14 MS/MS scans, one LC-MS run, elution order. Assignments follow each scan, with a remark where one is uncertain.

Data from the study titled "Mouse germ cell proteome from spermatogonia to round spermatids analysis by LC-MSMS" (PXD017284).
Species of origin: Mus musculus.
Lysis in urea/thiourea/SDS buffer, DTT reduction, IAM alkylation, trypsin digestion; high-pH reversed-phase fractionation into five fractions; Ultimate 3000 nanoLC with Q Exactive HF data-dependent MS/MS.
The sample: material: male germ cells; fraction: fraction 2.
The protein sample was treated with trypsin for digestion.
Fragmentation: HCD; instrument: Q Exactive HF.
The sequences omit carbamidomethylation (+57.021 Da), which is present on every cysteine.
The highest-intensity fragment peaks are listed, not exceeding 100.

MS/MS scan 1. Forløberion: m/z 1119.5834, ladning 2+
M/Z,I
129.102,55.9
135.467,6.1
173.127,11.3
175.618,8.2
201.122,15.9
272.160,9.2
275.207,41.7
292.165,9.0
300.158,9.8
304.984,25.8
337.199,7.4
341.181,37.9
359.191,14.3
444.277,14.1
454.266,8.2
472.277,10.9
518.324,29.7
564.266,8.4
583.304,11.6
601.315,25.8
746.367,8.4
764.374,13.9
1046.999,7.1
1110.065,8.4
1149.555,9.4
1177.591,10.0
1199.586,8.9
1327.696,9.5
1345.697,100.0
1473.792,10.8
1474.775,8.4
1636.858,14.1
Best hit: SLTGIEYKPVSATGAEDKDKK at M+1
Confidence: 0.90
Modified residues: none
Protein match: Bifunctional glutamate/proline--tRNA ligase (Eprs1, Q8CGC7)
Protein positions: 944-964
Order not shown by the fragments: S1-L2, T3-G4, P9-V10, S11-D17, K18-D19
Identified fragments:
y13: 1345.697
y1-H2O: 129.102
y2: 275.207
b4-H2O: 341.181
y4: 518.324
b6: 601.315
b2: 201.122
b4: 359.191
a5: 444.277
y15: 1636.858
b7: 764.374
b6-H2O: 583.304
a2: 173.127
b5: 472.277
y14: 1473.792
y13-H2O: 1327.696
y11: 1149.555
int. LTG: 272.160
int. YK: 292.165
p-H2O²⁺: 1110.065
b7-H2O: 746.367
b5-H2O: 454.266

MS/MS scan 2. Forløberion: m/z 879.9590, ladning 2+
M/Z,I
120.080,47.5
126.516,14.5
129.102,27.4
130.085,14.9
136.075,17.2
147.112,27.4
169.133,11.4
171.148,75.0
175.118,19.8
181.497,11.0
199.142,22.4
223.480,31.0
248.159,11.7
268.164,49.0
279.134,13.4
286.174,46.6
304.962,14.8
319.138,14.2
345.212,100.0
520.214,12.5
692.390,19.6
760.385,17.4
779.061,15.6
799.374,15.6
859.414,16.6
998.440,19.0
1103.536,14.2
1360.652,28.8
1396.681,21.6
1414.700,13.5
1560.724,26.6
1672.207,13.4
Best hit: VVSISSEHLEPITPTK with a sodium ion in place of a proton (+21.982 Da) (unlocalised)
Confidence: 0.40
Identified fragments:
y3: 345.212
a2: 171.148
b3-H2O: 268.164
b3: 286.174
y12: 1360.652
y1-H2O: 129.102
y1: 147.112
b2: 199.142
b13-H2O: 1396.681
y1-NH3: 130.085
b10: 1103.536
b13: 1414.700
y2: 248.159

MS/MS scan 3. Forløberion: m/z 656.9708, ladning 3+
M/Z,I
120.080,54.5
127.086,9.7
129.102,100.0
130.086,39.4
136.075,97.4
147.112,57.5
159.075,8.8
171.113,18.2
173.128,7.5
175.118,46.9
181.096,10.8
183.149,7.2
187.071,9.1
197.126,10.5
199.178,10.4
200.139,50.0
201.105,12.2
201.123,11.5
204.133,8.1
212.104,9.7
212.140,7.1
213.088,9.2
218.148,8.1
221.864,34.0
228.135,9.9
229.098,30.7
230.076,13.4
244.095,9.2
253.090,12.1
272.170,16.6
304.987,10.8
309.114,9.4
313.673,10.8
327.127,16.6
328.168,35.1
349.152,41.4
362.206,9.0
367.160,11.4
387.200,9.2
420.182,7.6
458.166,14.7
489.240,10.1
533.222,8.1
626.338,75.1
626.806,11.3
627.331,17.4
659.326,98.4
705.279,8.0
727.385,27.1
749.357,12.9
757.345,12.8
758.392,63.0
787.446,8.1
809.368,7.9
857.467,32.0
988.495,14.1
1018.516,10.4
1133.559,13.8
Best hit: EGPTAGWHN(+0.98)GPHTPWAPR
Confidence: 0.65
Identified fragments:
y5: 626.338
y1: 175.118
y6: 727.385
y2: 272.170
b4-H2O: 367.160
y5²⁺: 313.673
y9: 1018.516
b2: 187.071
a2: 159.075

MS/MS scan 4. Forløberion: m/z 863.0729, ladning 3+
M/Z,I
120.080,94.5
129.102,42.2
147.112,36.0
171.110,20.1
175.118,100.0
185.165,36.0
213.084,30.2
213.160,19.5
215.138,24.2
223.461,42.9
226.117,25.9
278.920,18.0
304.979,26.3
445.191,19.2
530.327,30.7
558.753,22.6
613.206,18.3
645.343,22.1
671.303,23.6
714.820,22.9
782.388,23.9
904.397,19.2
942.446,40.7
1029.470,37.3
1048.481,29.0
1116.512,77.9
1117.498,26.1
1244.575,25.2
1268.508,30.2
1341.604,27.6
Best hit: ETFLHRPEFSPQSSCHDELLR at M+2
Confidence: 0.90
Modified residues: only the fixed ones
Protein match: Zinc finger protein 318 (Znf318, Q99PP2)
Protein positions: 260-280
Order not shown by the fragments: E1-F9, C15-H16, E18-L20
Identified fragments:
y1: 175.118
imm F: 120.080
y9: 1116.512
y7: 942.446
y8: 1029.470
y4: 530.327
b2-H2O: 213.084
y11: 1341.604
int. PQ: 226.117
y10: 1244.575
y11²⁺: 671.303
y12²⁺: 714.820
y9²⁺: 558.753
y5: 645.343

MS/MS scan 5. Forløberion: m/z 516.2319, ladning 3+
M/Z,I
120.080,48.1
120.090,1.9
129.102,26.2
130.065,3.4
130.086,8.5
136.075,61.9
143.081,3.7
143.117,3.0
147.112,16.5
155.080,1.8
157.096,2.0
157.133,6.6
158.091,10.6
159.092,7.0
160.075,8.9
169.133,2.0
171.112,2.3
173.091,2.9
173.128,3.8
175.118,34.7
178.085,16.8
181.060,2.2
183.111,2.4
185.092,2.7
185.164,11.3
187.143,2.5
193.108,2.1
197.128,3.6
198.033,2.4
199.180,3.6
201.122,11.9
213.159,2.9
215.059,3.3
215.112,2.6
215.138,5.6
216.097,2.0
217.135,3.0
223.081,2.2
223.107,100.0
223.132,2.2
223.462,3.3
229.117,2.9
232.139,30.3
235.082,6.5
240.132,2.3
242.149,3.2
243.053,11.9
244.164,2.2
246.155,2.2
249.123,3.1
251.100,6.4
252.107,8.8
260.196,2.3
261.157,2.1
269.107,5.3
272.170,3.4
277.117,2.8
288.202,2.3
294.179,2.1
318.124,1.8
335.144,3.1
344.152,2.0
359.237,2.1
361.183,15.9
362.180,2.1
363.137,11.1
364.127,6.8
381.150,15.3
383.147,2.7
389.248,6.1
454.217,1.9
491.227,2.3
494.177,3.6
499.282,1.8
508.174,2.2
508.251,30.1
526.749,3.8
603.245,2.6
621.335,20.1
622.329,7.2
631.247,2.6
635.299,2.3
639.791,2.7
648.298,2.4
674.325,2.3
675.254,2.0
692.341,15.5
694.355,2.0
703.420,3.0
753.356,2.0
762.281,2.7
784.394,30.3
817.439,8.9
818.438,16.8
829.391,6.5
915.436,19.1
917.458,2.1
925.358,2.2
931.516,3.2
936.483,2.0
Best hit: SYENHMYLFEGR at M+1
Confidence: 0.99
Modified residues: none
Protein match: Chromodomain-helicase-DNA-binding protein 1-like (Chd1l, Q9CXF7)
Protein positions: 572-583
Order not shown by the fragments: S1-Y2, E3-N4
Identified fragments:
a2: 223.107
imm Y: 136.075
imm F: 120.080
y1: 175.118
y2: 232.139
y6: 784.394
y4: 508.251
y5: 621.335
y7: 915.436
y3: 361.183
int. ENH: 381.150
int. ENH-H2O: 363.137
y1-NH3: 158.091
int. NH: 252.107
b2: 251.100
int. HM: 269.107
y8²⁺: 526.749
int. FE-CO: 249.123
int. FE: 277.117
y10-NH3²⁺: 639.791
int. NHM: 383.147
b6: 762.281
b5: 631.247
y2-NH3: 215.112
y10²⁺: 648.298
y4-NH3: 491.227
b7: 925.358
int. LF: 261.157
y3-NH3: 344.152

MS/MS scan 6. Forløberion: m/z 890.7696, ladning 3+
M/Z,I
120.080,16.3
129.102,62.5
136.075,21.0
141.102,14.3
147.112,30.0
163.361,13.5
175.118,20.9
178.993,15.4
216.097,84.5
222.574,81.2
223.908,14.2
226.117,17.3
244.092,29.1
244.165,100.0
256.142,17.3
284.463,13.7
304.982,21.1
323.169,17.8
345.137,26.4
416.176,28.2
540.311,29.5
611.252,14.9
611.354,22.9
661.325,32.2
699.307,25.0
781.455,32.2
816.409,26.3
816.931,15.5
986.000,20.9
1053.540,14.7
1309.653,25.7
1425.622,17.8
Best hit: SQEAPWPGPSPPQPSESQAVAGPAAPK at M+2
Confidence: 0.90
Modified residues: none
Protein match: MSL complex subunit 3B (Msl3b, G3X992)
Protein positions: 169-195
Order not shown by the fragments: S1-Q2, P5-W6, P7-S10, P11-Q13, P14-Q18, A19-V20, G22-A25
Identified fragments:
y2: 244.165
b2: 216.097
y1-H2O: 129.102
y9: 781.455
y1: 147.112
y6: 540.311
b4: 416.176
b3: 345.137
y17²⁺: 816.409
y14: 1309.653
b6: 699.307
y7: 611.354
int. PPQ: 323.169
int. PQ: 226.117

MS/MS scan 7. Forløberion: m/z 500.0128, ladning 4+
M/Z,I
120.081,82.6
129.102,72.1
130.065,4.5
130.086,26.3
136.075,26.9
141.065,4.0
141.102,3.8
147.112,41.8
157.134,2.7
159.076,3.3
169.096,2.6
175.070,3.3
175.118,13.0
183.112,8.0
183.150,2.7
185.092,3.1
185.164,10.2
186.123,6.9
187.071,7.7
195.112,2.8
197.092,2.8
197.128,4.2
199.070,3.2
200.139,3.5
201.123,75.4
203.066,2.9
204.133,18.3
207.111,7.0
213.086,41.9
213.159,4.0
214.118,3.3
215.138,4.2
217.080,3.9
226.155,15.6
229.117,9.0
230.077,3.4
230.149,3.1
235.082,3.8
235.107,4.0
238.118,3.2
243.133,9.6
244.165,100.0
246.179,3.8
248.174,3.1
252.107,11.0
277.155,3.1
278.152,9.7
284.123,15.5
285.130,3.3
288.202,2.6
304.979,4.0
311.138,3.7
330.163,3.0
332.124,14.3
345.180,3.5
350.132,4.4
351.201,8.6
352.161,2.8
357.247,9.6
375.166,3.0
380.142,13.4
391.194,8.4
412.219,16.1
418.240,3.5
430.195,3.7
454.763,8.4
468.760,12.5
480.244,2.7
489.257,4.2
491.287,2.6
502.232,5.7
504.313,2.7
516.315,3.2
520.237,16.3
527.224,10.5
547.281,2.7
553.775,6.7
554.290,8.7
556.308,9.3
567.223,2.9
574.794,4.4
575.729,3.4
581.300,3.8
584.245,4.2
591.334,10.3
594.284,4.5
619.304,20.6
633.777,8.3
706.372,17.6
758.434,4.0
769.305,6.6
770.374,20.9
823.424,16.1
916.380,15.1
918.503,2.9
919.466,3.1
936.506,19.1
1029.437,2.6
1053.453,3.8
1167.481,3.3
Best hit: TKDVHLEIPDAADSFIPK at M+1
Confidence: 0.99
Modified residues: none
Protein match: RAB11-binding protein RELCH (Relch, Q148V7)
Protein positions: 433-450
Order not shown by the fragments: T1-K2, V4-H5, L6-E7, P9-D10, D13-S14
Identified fragments:
y2: 244.165
imm F: 120.081
y1-H2O: 129.102
y1: 147.112
y1-NH3: 130.086
b8: 936.506
y6: 706.372
b7: 823.424
b7²⁺: 412.219
y2-H2O: 226.155
int. PDA: 284.123
int. DSF-H2O: 332.124
b8²⁺: 468.760
y3: 357.247
int. DSF: 350.132
b10²⁺: 574.794
b5: 581.300
b3: 345.180
b8-NH3: 919.466
b2: 230.149
b8-H2O: 918.503
int. DVH: 352.161
y4: 504.313

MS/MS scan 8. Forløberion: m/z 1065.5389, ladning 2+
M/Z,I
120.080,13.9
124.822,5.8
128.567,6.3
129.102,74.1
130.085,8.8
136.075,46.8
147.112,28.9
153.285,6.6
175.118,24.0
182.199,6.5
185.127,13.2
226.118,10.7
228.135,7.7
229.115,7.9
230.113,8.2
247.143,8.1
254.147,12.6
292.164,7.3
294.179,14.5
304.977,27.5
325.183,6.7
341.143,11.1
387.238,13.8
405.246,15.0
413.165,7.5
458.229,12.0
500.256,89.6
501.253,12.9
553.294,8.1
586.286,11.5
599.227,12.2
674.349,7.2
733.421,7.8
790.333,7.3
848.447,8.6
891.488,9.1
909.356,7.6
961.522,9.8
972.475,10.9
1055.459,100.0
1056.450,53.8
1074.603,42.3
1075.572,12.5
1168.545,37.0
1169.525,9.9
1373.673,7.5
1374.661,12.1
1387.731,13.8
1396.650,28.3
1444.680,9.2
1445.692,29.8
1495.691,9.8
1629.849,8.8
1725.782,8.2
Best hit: KYLTQVDILPQDEEYFK at M+1
Confidence: 0.99
Modified residues: none
Protein match: Holliday junction recognition protein (Hjurp, Q6PG16)
Protein positions: 133-149
Order not shown by the fragments: K1-Y2, T4-V6, P10-E13, E14-Y15
Identified fragments:
y8: 1055.459
y1-H2O: 129.102
imm Y: 136.075
b9: 1074.603
y9: 1168.545
y1: 147.112
y11: 1396.650
b3: 405.246
y2: 294.179
imm F: 120.080
b3-H2O: 387.238
int. PQDEE: 599.227
y4: 586.286
int. PQD: 341.143
b8: 961.522
y1-NH3: 130.085
b7: 848.447
b6: 733.421
b2: 292.164

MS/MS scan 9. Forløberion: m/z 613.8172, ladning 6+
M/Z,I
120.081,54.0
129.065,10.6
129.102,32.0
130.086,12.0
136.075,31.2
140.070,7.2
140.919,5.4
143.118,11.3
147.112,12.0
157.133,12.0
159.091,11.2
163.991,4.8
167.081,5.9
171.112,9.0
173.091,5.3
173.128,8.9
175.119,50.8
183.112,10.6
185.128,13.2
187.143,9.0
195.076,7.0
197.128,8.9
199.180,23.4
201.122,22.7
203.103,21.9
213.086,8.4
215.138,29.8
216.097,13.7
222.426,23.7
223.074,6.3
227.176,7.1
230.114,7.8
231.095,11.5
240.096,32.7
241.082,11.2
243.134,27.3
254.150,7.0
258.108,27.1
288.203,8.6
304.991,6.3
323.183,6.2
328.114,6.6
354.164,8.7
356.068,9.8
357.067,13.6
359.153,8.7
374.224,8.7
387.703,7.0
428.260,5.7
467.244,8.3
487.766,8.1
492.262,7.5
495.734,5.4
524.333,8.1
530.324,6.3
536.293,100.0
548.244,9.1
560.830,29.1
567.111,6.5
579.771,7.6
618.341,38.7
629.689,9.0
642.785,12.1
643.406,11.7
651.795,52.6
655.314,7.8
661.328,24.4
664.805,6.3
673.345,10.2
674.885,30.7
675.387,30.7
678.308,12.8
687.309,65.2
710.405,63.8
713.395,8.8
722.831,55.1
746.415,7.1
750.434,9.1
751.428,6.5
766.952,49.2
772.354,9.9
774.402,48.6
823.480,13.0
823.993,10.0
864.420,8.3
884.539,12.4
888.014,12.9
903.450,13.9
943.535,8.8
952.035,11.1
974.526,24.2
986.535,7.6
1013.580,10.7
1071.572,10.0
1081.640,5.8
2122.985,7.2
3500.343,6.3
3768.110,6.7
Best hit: RQGPPHTPDDGSGAAVTEQELLALDTIRPEHVLR at M+2
Confidence: 0.99
Modified residues: none
Protein match: Protein unc-119 homolog B (Unc119b, Q8C4B4)
Protein positions: 42-75
Order not shown by the fragments: R1-P5, P8-G11, S12-G13, T17-E18, T26-R28, P29-E30, H31-V32
Identified fragments:
b5: 536.293
b14²⁺: 687.309
y12²⁺: 710.405
b15²⁺: 722.831
b13²⁺: 651.795
y1: 175.119
y13²⁺: 766.952
b7: 774.402
y10²⁺: 618.341
int. EQ-H2O: 240.096
y11²⁺: 674.885
y11²⁺+i: 675.387
int. TI: 215.138
y9²⁺: 560.830
int. EL: 243.134
int. EQ: 258.108
int. LL-CO: 199.180
int. VT: 201.122
int. TE-CO: 203.103
int. SGA: 216.097
int. LA: 185.128
y14²⁺: 823.480
y15²⁺: 888.014
b14-H2O²⁺: 678.308
b13-H2O²⁺: 642.785
int. LA-CO: 157.133
int. TE: 231.095
int. AV-CO: 143.118
y16²⁺: 952.035
int. GA: 129.065
int. VT-H2O: 183.112
b6: 673.345
b16²⁺: 772.354
int. PHTPD: 548.244
y6: 750.434
int. TI-CO: 187.143
int. AV: 171.112
int. VT-CO: 173.128
int. TI-H2O: 197.128
y16-NH3²⁺: 943.535
int. TEQ: 359.153
y9³⁺: 374.224
y2: 288.203
int. PD: 213.086
y4: 524.333
int. EQ-CO: 230.114
b11²⁺: 579.771
int. LL: 227.176
b7²⁺: 387.703
int. PDD: 328.114

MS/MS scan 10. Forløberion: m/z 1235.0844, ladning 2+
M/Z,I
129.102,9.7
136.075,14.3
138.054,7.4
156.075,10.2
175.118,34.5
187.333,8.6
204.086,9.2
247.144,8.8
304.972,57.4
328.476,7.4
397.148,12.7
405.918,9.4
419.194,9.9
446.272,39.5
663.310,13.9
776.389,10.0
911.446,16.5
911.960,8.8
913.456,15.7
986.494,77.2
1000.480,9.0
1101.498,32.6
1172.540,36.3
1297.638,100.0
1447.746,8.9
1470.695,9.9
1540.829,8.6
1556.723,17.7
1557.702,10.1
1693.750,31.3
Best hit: FVDGLMIHSGDPVN(+0.98)YYVDTAVR
Confidence: 0.90
Modified residues: deamidation on N14
Protein match: Small ribosomal subunit protein uS3 (Rps3, P62908)
Protein positions: 152-173
Order not shown by the fragments: F1-V2, D3-G4, L5-M6, G10-D11, P12-N14, Y15-D18, T19-V21
Identified fragments:
y11: 1297.638
y8: 986.494
y4: 446.272
b11: 1172.540
y1: 175.118
y15: 1693.750
y14: 1556.723
b8: 913.456
imm Y: 136.075
b6: 663.310
int. HSGD: 397.148
b7: 776.389
b4: 419.194
b9: 1000.480
b2: 247.144

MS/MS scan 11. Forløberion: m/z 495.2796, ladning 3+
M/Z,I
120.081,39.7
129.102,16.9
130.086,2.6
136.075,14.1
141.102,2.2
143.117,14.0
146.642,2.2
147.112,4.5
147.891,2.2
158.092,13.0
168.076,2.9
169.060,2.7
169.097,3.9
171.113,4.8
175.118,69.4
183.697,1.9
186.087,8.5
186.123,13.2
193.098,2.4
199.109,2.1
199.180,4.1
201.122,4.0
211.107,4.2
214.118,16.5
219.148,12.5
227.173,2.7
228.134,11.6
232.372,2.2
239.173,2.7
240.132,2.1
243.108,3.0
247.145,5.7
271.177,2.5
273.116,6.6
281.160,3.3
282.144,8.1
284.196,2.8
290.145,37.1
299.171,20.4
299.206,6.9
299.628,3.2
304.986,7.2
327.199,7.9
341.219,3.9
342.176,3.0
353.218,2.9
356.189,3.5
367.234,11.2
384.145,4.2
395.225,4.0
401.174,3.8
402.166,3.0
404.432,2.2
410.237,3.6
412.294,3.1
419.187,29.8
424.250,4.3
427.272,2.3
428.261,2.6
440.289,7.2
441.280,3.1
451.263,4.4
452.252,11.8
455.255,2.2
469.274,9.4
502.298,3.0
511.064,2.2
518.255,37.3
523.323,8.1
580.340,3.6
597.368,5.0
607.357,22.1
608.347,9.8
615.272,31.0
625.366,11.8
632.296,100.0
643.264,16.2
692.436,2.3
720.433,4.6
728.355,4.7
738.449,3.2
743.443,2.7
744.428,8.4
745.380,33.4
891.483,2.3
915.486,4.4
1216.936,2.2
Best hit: QGLIGVGLINVEDR at M+1
Confidence: 0.99
Modified residues: none
Protein match: Protein strawberry notch homolog 1 (Sbno1, Q689Z5)
Protein positions: 1074-1087
Order not shown by the fragments: Q1-G2, I4-G5
Identified fragments:
y5: 632.296
y1: 175.118
y4: 518.255
y2: 290.145
y6: 745.380
y5-NH3: 615.272
y3: 419.187
b7-H2O: 607.357
b3: 299.171
int. NV: 214.118
int. GL-CO: 143.117
int. NV-CO: 186.123
a2: 158.092
b5-NH3: 452.252
b7: 625.366
int. IN: 228.134
b5: 469.274
b2: 186.087
b3-NH3: 282.144
int. INV: 327.199
y2-NH3: 273.116
a7: 597.368
int. GL: 171.113
y6-NH3: 728.355
b8-H2O: 720.433
y8: 915.486
b5-H2O: 451.263
int. LI-CO: 199.180
b4-NH3: 395.225
int. LIN: 341.219
y3-H2O: 401.174
b3-H2O: 281.160
b8: 738.449
a5: 441.280
b2-H2O: 168.076
int. GLI: 284.196
int. LI: 227.173
b2-NH3: 169.060
a3: 271.177

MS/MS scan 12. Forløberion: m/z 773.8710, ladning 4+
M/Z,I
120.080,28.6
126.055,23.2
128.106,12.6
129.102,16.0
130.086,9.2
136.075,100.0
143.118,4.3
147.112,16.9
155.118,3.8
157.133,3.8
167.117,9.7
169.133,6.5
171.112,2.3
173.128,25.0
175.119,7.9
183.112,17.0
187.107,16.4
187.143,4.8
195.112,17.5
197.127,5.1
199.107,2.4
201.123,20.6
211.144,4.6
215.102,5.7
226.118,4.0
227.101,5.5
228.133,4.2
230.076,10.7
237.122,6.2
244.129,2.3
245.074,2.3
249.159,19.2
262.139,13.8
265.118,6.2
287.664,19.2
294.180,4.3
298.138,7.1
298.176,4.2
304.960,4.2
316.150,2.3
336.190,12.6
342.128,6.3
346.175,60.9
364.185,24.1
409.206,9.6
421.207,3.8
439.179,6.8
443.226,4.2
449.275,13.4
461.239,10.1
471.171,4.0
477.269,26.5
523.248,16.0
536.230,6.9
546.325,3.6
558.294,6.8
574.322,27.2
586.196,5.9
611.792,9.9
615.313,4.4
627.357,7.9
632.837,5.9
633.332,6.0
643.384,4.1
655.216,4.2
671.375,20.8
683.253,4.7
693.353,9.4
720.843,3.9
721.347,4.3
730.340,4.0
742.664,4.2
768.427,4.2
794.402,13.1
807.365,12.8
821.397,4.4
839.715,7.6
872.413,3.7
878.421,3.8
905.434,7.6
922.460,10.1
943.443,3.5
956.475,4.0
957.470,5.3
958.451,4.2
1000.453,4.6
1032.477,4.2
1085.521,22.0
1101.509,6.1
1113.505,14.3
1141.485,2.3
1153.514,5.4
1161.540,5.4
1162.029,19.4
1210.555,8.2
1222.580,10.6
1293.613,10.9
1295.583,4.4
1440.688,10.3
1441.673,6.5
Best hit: VTYIPPPPPEDEDSIFAHYQTGINFDK at M+2
Confidence: 0.99
Modified residues: none
Protein match: ATP-dependent RNA helicase DDX4 (Ddx4, Q61496)
Protein positions: 217-243
Order not shown by the fragments: V1-T2, P9-E10, D11-E12, D13-I15, G22-I23
Identified fragments:
imm Y: 136.075
b3-H2O: 346.175
imm F: 120.080
b5: 574.322
b4: 477.269
a2: 173.128
b3: 364.185
y9: 1085.521
b6: 671.375
b2: 201.123
y20²⁺: 1162.029
int. PP: 195.112
b2-H2O: 183.112
y1: 147.112
y4: 523.248
y1-H2O: 129.102
y19²⁺: 1113.505
y2: 262.139
a4: 449.275
y7: 794.402
y21³⁺: 807.365
a3: 336.190
y11: 1293.613
y10: 1222.580
y12: 1440.688
y8: 922.460
y10²⁺: 611.792
int. PP-CO: 167.117
y3: 409.206
y6: 693.353
y1-NH3: 130.086
y21²⁺: 1210.555
y8-NH3: 905.434
y22³⁺: 839.715
int. DSI-H2O: 298.138
int. PPPED: 536.230
int. PPED: 439.179
int. PED: 342.128
int. TY-CO: 237.122
int. TY: 265.118
int. PEDED: 586.196
int. PE: 227.101
y20-NH3²⁺: 1153.514
int. PPEDED: 683.253
y17²⁺: 1000.453
int. IP: 211.144
int. PPPPPE: 615.313
y12²⁺+i: 721.347
int. GI-CO: 143.118
y19³⁺: 742.664
int. IN: 228.133
b7: 768.427
int. PEDE: 471.171
y12²⁺: 720.843
int. PPPE: 421.207
y15²⁺: 878.421
a5: 546.325
int. PE-CO: 199.107
int. ED: 245.074
y2-H2O: 244.129
int. GI: 171.112
int. DSI: 316.150

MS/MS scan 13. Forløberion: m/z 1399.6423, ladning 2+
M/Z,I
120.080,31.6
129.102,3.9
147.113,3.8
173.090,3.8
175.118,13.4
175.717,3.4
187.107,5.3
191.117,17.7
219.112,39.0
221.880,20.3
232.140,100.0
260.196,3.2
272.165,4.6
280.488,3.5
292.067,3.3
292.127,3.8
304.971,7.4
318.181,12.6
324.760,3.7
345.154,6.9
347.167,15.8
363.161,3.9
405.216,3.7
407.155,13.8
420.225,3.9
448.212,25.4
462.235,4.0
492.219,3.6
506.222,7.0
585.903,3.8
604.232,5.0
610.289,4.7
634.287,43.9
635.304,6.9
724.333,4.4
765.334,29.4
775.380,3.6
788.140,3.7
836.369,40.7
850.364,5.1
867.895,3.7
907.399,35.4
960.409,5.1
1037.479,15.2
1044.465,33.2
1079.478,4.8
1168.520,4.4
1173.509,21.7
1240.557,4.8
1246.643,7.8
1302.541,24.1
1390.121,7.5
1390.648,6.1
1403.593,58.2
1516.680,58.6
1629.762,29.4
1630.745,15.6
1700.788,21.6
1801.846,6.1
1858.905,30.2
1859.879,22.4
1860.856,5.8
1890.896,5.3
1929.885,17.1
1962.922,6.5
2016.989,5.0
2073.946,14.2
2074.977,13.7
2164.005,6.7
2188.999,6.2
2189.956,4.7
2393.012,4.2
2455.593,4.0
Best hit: AFVSGFDGSAGTAIITEEHAAMWTDGR at M+1
Confidence: 0.99
Modified residues: none
Protein match: Xaa-Pro aminopeptidase 1 (Xpnpep1, Q6P1B1)
Protein positions: 51-77
Order not shown by the fragments: A1-F2, G8-S9, A10-G11
Identified fragments:
y2: 232.140
y13: 1516.680
y12: 1403.593
y5: 634.287
y7: 836.369
b2: 219.112
y8: 907.399
y9: 1044.465
imm F: 120.080
y6: 765.334
y14: 1629.762
y4: 448.212
y11: 1302.541
y10: 1173.509
y15: 1700.788
a2: 191.117
y18: 1929.885
y3: 347.167
y20²⁺: 1037.479
y20: 2073.946
int. SGFD: 407.155
y1: 175.118
b3: 318.181
p-H2O²⁺: 1390.121
b22: 2164.005
y21: 2188.999
y16: 1801.846
p-NH3²⁺: 1390.648
int. VS: 187.107
b19: 1890.896
b9-H2O: 850.364
b12-H2O: 1079.478
y24²⁺: 1240.557
b7: 724.333
b13: 1168.520
b5: 462.235
int. TA: 173.090
int. SGF: 292.127
b4: 405.216

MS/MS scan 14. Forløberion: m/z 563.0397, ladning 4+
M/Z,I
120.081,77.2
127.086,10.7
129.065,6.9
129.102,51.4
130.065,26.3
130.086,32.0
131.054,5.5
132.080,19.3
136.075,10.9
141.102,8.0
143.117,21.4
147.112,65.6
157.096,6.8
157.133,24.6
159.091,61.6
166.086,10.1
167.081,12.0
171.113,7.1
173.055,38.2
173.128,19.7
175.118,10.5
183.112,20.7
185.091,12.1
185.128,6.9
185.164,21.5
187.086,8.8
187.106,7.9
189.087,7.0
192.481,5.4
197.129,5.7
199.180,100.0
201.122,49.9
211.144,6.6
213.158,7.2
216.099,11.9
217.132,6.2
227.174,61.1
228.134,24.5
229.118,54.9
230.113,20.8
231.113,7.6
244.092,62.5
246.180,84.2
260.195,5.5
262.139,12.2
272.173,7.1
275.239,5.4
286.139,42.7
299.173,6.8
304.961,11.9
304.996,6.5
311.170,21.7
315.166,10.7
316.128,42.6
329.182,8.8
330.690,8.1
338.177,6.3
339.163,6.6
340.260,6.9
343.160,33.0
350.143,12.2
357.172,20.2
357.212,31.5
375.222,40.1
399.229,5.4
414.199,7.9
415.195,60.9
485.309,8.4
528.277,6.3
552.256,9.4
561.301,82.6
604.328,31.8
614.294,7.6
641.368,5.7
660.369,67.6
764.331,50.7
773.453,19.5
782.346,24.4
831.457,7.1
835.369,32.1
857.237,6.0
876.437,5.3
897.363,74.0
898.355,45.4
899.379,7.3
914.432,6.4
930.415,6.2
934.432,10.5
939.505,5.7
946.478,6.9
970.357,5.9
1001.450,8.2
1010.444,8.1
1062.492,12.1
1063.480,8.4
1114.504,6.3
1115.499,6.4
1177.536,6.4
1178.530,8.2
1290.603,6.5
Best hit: IDGAVAPDHWLDPSIVWEVK at M+2
Confidence: 0.99
Modified residues: none
Protein match: DNA ligase 1 (Lig1, P37913)
Protein positions: 824-843
Order not shown by the fragments: I1-D2, V5-W10, L11-D12, P13-S14
Identified fragments:
y2: 246.180
y4: 561.301
y5: 660.369
y1: 147.112
int. DGA: 244.092
imm W: 159.091
int. WLD: 415.195
b2: 229.118
y1-H2O: 129.102
int. PDHWLD: 764.331
a2: 201.122
b3: 286.139
y3: 375.222
int. DGAV: 343.160
y1-NH3: 130.086
y3-H2O: 357.212
int. GAV: 228.134
b4: 357.172
y6: 773.453
int. PDH: 350.143
b10: 1062.492
int. DHWL: 552.256
a4: 329.182
y5²⁺: 330.690
b4-H2O: 339.163
b12: 1290.603
y9-NH3²⁺: 528.277